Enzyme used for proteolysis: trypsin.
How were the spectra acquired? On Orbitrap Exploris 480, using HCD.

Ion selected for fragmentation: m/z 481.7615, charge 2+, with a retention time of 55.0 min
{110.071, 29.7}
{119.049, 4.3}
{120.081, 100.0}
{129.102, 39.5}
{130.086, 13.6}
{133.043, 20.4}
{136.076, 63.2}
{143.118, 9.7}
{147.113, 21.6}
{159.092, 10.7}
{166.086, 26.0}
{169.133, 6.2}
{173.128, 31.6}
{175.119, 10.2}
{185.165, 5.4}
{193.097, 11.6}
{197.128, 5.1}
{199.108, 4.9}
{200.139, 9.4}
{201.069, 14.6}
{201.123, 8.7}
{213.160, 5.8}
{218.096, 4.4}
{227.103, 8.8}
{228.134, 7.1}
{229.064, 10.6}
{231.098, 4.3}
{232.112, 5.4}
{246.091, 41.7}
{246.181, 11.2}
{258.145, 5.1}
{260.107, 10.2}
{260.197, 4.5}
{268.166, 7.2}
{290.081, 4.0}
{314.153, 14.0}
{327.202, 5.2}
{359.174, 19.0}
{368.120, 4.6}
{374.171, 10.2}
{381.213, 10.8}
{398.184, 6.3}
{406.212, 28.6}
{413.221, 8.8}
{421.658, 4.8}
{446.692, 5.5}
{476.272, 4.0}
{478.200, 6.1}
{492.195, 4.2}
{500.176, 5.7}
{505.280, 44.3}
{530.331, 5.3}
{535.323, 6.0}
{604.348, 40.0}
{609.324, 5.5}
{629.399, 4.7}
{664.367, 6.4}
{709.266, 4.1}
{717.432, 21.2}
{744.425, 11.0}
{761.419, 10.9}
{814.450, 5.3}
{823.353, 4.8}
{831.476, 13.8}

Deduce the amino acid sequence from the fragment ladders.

In neutral form, the 2+ precursor at m/z 481.7615 has a mass of 961.508 Da.

Start at 19.018 (water plus a proton) and follow the y series from the C-terminus:
y1 147.113: +128.095 = K
y2 246.181: +99.068 = V
y3 406.212: +160.031 = C(+57.02)
y4 505.280: +99.068 = V
y5 604.348: +99.068 = V
y6 717.432: +113.084 = L/I
y7 831.476: +114.044 = N
From the end of the y ladder to the whole peptide (MH+): 131.04 = M

b series, read from the N-terminus, starting from a proton (1.007):
b2 246.091: +245.084 = a mass that would fit M + N
b3 359.174: +113.083 = L/I

Matched peptide: MNIVVC(cam)VK. Calculated mass: 961.509 Da. The ladders do not distinguish L from I.

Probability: 99%
Assignments: 505.280: y4, 246.091: b2, 604.348: y5, 129.102: y1-H2O, 406.212: y3, 147.113: y1, 717.432: y6, 133.043: C(cam) immonium, 359.174: b3, 831.476: y7, 130.086: y1-NH3, 246.181: y2, 229.064: b2-NH3, 814.450: y7-NH3, 327.202: internal-NIV, 218.096: a2